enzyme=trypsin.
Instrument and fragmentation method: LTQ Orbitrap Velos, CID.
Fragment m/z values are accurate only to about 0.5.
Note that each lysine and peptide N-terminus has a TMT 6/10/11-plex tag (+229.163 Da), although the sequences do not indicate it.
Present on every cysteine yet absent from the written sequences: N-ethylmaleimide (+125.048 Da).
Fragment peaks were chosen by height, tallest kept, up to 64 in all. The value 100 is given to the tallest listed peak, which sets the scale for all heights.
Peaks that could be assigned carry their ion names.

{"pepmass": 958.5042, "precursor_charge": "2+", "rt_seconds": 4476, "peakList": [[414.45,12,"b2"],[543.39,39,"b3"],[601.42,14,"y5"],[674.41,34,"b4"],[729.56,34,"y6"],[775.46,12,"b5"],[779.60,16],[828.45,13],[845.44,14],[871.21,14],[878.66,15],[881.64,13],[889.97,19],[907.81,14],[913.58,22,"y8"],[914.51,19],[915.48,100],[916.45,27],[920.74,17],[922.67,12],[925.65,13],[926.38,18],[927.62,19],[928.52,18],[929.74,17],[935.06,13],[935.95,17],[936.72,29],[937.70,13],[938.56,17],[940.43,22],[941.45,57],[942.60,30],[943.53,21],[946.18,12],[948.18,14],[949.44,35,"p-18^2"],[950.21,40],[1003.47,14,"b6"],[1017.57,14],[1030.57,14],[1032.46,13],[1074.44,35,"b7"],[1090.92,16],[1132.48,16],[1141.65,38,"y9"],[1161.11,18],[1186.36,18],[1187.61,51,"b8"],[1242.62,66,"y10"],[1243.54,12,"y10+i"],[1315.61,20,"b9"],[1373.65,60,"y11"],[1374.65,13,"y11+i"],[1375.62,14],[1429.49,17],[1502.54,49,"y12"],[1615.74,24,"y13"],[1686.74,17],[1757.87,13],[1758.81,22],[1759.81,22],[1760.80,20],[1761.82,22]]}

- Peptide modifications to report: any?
  Negative.

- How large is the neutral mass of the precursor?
  1914.994 Da, calculated as (m/z − 1.00728) × 2.

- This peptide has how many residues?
  Number of residues: 14.

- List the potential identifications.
  ALEMTCAIQNQLAR (99%)

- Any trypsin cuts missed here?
  No, none.

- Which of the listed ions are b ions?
  b2, b3, b4, b5, b6, b7, b8 and b9.